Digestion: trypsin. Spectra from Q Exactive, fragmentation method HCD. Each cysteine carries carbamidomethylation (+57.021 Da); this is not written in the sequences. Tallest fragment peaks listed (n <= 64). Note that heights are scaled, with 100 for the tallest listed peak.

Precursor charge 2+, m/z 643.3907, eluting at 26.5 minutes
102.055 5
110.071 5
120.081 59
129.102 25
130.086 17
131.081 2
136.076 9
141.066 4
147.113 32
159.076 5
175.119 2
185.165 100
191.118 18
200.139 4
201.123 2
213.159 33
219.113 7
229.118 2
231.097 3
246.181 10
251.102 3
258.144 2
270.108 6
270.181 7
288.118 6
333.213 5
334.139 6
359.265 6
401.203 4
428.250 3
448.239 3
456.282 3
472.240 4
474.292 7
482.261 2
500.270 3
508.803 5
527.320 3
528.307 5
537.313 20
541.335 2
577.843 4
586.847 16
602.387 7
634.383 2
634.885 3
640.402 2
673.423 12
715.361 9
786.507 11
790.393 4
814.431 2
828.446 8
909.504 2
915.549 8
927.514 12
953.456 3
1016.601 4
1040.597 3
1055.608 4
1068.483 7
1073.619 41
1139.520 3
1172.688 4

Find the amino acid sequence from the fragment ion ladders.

The precursor at m/z 643.3907, charge 2+, has a neutral mass of 1284.767 Da.

y ions: C-terminus first, starting mass water plus a proton (19.018):
y1 147.113: +128.095 = K
y2 246.181: +99.068 = V
y3 359.265: +113.084 = L/I
y4 474.292: +115.027 = D
y5 602.387: +128.095 = K
y6 673.423: +71.036 = A
y7 786.507: +113.084 = L/I
y8 915.549: +129.042 = E
y9 1016.601: +101.052 = T
y10 1073.619: +57.018 = G
y11 1172.688: +99.069 = V
Last y ion to MH+: 113.09 = L/I

b ladder, read from the N-terminal end, beginning with a proton (1.007):
b2 213.159: +212.152 = a mass that would fit L/I + V
b3 270.181: +57.022 = G
b5 500.270: +230.089 = a mass that would fit E + T, or M + V
b? 927.514: +427.244 = a gap of unknown composition
b? 1040.597: +113.083 = L/I
End of the b ladder to MH+ - H2O: 227.17 = a mass that would fit K + V

The matching peptide is IVGTELAKDIVK; 1284.765 Da is its calculated mass. The mass differences alone cannot distinguish L from I.

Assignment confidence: 0.99
Identified fragments: 102.055 = imm(E); 129.102 = y(1)-H2O; 130.086 = y(1)-NH3; 131.081 = internal GT-CO; 141.066 = internal GT-H2O; 147.113 = y(1); 159.076 = internal GT; 185.165 = a(2); 200.139 = internal AK; 201.123 = internal DI-CO; 213.159 = b(2); 229.118 = internal DI; 231.097 = internal TE; 246.181 = y(2); 258.144 = internal VGT; 270.108 = internal GTE-H2O; 270.181 = b(3); 288.118 = internal GTE; 359.265 = y(3); 401.203 = internal GTEL; 428.250 = internal LAKD; 456.282 = y(4)-H2O; 474.292 = y(4); 482.261 = b(5)-H2O; 500.270 = b(5); 508.803 = y(9)^2+; 528.307 = y(10)-H2O^2+; 537.313 = y(10)^2+; 577.843 = y(11)-H2O^2+; 586.847 = y(11)^2+; 602.387 = y(5); 634.383 = p-H2O^2+; 634.885 = p-H2O^2+ M+1; 673.423 = y(6); 786.507 = y(7); 909.504 = b(9)-H2O; 915.549 = y(8); 927.514 = b(9); 1016.601 = y(9); 1040.597 = b(10); 1055.608 = y(10)-H2O; 1073.619 = y(10); 1172.688 = y(11)
Looks chimeric with: FADYNDLDSVK (2+), giving 219.113 = b(2); 333.213 = y(3); 334.139 = b(3); 448.239 = y(4); 790.393 = y(7); 953.456 = y(8); 1068.483 = y(9); 1139.520 = y(10)